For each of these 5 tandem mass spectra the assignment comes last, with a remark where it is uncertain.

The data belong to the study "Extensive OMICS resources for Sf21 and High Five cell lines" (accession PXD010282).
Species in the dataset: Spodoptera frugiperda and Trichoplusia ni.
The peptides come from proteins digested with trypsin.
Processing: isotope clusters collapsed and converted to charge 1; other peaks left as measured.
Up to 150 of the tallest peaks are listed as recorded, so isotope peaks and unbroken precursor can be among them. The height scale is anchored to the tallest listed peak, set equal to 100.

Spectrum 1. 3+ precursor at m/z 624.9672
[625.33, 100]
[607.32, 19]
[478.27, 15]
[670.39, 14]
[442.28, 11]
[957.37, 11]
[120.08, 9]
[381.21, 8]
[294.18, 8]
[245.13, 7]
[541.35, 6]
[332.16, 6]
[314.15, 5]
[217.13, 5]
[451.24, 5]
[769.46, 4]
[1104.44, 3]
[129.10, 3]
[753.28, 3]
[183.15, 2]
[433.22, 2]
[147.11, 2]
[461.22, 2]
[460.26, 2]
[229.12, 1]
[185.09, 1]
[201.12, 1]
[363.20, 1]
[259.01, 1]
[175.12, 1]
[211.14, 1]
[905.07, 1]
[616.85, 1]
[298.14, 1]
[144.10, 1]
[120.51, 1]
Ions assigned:
y1 +R 175.12
y4 +PIG 442.28
y5 +V 541.35
y6 +E 670.39
y7 +V 769.46
b6 753.28
b8 +FG 957.37
b9 +F 1104.44
int PI-CO 183.15
int VE-CO 201.12
int PI 211.14
int VE 229.12
int FGFV 451.24
imm(F) 120.08
Shortlist:
* DEHQENFGFVEVPIGR - 90%
Bonds covered: 7 of 15; Protein: Uncharacterized protein LOC113496853 (LOC113496853, A0A7E5VUK9); Residues: 258-273; Taxon: Trichoplusia ni

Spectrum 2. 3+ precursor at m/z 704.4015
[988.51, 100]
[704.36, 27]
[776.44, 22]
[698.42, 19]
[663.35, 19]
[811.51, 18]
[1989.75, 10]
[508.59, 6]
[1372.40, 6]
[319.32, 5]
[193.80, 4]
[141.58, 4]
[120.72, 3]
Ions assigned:
y5 663.35
y6 +I 776.44
y8 +PD 988.51
b6 698.42
b7 +L 811.51
Shortlist:
* QFPILVLLAQPDIPEYVR - 90%
Bonds covered: 5 of 17; Protein: Glycine-rich protein DOT1-like (LOC113496710, A0A7E5VU01); Residues: 57-74; Taxon: Trichoplusia ni

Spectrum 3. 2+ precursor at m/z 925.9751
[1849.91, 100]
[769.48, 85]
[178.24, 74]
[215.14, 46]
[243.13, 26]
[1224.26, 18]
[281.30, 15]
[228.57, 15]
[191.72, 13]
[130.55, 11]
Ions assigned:
y7 769.48
b2 +EL 243.13
a2 215.14
Shortlist:
* ELLFDGYEDPLLDLAK - 60%

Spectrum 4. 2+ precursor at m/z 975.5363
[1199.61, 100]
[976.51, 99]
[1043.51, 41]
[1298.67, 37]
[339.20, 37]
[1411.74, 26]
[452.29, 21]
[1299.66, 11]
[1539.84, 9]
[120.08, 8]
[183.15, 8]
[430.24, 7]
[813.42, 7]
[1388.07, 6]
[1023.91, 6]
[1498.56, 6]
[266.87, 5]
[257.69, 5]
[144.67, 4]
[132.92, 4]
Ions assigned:
y8 813.42
y10 +TE 1043.51
y12 +GV 1199.61
y13 +V 1298.67
y14 +L 1411.74
y15 +Q 1539.84
int PIQ 339.20
int PIQL 452.29
Shortlist:
* TVPIQLVGVTENGPATPTR - 90%
Bonds covered: 6 of 18; Protein: Sentrin-specific protease 1-like (LOC113493062, A0A7E5VED1); Residues: 106-124; Taxon: Trichoplusia ni

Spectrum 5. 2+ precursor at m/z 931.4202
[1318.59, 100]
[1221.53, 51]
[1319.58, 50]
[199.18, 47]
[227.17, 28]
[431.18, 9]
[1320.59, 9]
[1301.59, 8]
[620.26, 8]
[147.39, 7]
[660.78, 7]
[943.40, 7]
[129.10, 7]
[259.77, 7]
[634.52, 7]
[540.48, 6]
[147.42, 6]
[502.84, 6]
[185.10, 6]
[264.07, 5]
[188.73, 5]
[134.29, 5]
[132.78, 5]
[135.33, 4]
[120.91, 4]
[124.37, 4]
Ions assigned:
y5 620.26
y10 1221.53
y11 +P 1318.59
b2 +II 227.17
y1-H2O 129.10
a2 199.18
int ISDD 431.18
y11 iso1 1319.58
Shortlist:
* IISDDPPEDLFEDDNK - 90%
Bonds covered: 4 of 15; Protein: Uncharacterized protein LOC113503390 (LOC113503390, A0A7E5WL96); Residues: 846-861; Taxon: Trichoplusia ni